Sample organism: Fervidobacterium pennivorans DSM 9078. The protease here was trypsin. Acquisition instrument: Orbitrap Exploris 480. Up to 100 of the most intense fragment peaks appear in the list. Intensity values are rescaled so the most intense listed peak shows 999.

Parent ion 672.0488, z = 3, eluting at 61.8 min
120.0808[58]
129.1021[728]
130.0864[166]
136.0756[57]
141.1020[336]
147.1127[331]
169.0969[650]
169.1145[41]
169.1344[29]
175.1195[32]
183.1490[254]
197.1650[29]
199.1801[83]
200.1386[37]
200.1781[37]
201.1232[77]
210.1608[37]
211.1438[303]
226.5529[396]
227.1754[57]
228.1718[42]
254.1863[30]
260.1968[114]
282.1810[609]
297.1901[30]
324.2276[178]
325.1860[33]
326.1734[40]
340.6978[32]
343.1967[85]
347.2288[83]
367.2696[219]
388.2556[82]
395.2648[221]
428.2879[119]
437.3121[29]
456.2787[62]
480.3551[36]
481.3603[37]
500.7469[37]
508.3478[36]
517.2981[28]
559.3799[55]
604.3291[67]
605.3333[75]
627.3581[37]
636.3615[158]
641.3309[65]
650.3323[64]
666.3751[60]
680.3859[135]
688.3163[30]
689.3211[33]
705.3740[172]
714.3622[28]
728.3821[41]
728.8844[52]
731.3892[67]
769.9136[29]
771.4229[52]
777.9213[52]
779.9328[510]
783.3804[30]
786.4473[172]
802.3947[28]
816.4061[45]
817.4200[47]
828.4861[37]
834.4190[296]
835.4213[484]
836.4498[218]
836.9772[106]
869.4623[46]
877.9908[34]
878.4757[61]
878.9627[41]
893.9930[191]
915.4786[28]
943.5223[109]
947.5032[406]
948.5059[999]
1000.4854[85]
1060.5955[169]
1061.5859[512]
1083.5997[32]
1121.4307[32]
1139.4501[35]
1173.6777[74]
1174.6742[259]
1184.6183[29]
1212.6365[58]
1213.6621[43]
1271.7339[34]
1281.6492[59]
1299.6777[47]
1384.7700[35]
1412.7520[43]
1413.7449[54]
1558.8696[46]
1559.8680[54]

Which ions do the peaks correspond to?
129.1021 y1-H2O
779.9328 y14^2
147.1127 y1
211.1438 b2-NH3
893.9930 y16^2
130.0864 y1-NH3
428.2879 a4
260.1968 y2
943.5223 y17^2
343.1967 b3
347.2288 y3
456.2787 b4
666.3751 precursor-NH3^3
136.0756 imm(Y)
559.3799 y5
1559.8680 y14 M+1
728.8844 b13^2 M+1
771.4229 y14-NH3^2
777.9213 b14^2
869.4623 b16-NH3^2
1558.8696 y14
228.1718 b2
728.3821 b13^2
326.1734 b3-NH3
828.4861 y8
200.1781 a2
210.1608 b2-H2O
325.1860 b3-H2O

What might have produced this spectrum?
KVDIPSYQVRPGDVISIK (confidence 0.99)
Likely also present: APLIIETSEGAIK/2 at m/z 671.38, with b2 169.0969, b3 282.1810, y4 388.2556, b4 395.2648, b5 508.3478, y5 517.2981, y6 604.3291, y7 705.3740, y8 834.4190, y9 947.5032, y10 1060.5955, y11 1173.6777